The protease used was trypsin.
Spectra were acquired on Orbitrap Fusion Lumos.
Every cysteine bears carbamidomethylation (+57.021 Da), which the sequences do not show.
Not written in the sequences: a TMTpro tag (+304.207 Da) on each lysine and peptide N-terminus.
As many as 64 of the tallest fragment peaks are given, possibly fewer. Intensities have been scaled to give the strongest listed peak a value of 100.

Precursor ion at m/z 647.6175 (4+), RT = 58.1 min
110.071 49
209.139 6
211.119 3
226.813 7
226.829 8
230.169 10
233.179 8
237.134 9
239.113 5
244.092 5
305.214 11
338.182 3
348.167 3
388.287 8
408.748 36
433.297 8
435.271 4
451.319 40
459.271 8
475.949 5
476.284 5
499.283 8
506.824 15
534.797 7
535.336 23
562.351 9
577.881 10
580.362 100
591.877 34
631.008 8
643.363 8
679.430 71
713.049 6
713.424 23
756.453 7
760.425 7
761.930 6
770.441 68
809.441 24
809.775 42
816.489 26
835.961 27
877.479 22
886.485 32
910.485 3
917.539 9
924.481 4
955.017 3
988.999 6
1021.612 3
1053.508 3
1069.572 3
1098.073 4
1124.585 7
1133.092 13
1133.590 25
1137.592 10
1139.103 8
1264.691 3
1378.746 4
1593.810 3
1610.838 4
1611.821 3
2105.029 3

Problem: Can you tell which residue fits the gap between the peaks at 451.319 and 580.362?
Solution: Observed 129.043, residue mass 129.043, matched to glutamate (E).

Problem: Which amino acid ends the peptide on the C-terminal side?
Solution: K (lysine).

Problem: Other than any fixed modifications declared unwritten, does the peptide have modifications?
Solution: No.

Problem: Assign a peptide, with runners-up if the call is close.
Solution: QKFGINENMTHVEK
Certainty: firm

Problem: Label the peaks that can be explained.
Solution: y(2) at 580.362; y(3) at 679.430; b(8)(2+) at 770.441; imm H at 110.071; y(1) at 451.319; y(4)(2+) at 408.748; b(5)(2+) at 591.877; b(10)(2+) at 886.485; b(9)(2+) at 835.961; y(4) at 816.489; b(4)(2+) at 535.336; b(7)(2+) at 713.424; b(10)-H2O(2+) at 877.479; b(3)(2+) at 506.824; intact tag at 305.214; y(2)-H2O at 562.351; y(5) at 917.539; int(HV) at 237.134; y(5)(2+) at 459.271; precursor-NH3(4+) at 643.363; int(HV-CO) at 209.139; b(13)(3+) at 713.049; b(8)-NH3(2+) at 761.930; int(TH) at 239.113; int(NE) at 244.092; b(11)(2+) at 955.017; int(TH-CO) at 211.119; int(THV) at 338.182; y(13)-NH3(2+) at 1069.572